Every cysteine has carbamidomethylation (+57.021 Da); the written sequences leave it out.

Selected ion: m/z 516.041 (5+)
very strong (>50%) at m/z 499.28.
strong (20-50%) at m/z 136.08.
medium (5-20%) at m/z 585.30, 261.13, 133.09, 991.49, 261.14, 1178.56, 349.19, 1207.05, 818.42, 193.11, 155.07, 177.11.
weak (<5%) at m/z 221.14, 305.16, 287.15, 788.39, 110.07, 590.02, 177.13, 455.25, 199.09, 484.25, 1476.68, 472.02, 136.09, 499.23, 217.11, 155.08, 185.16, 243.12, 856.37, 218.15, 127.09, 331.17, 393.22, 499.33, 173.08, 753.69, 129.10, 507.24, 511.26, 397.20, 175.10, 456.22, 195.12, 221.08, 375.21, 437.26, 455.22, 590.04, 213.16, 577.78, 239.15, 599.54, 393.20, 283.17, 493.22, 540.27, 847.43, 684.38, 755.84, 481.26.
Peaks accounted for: 218.15 y2+ | 484.25 y4+ | 585.30 y5+ | 684.38 y6+ | 847.43 y7+ | 991.49 y9+ | 331.17 y9+++ | 577.78 y10++ | 1476.68 y13+ | 788.39 y14++ | 753.69 y19+++ | 1178.56 y20++ | 472.02 y20^5 | 1207.05 y21++ | 129.10 y1-H2O+ | 856.37 b15-H2O++ | 193.11 a2+ | 110.07 H immonium | 136.08 Y immonium
Candidate sequences:
- YGPTWHCVVGQHYGSYVTHEAK	99%
Mods: only the fixed ones; Explained intensity: 29%; Backbone bonds with an ion: 12 of 21; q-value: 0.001; Precursor neutral mass: 2575.169 Da

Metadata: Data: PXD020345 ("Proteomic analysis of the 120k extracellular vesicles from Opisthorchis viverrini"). Origin (species): Opisthorchis viverrini. The proteins had been digested by trypsin. The mass spectrometer was TripleTOF 6600.